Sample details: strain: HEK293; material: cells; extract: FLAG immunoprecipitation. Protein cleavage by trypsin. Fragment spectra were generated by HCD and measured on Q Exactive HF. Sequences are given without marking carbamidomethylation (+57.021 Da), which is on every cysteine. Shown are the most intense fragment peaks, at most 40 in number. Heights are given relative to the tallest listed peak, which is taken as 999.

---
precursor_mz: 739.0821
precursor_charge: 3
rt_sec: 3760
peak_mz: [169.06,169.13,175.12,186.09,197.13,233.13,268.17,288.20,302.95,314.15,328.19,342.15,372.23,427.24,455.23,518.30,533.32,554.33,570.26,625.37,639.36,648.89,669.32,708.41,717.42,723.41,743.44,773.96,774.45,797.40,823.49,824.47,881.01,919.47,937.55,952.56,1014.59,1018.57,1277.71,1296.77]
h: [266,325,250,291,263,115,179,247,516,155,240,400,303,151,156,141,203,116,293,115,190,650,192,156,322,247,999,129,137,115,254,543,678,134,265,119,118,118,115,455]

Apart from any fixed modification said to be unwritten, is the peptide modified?
Yes. Modification entry: cyclisation to pyroglutamate on the N-terminus.

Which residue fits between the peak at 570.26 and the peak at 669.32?
The separation is 99.06, consistent with valine (V) at residue mass 99.07.

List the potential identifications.
* (-17.03)-QMVIDVLHPGKATVPKTEIR (prob. 99%)

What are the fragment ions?
* 169.13 = internal VP-CO
* 175.12 = y1
* 197.13 = internal VP
* 288.20 = y2
* 314.15 = a3
* 328.19 = internal VID
* 342.15 = b3
* 372.23 = y6^2
* 427.24 = a4
* 455.23 = b4
* 518.30 = y4
* 554.33 = internal PGKATV
* 570.26 = b5
* 625.37 = y17^3
* 648.89 = y12^2
* 669.32 = b6
* 708.41 = y13-H2O^2
* 717.42 = y13^2
* 743.44 = y6
* 773.96 = y14^2
* 774.45 = y14^2 isotope
* 823.49 = y15^2
* 881.01 = y16^2
* 919.47 = b8
* 937.55 = y17^2
* 1014.59 = y9
* 1296.77 = y12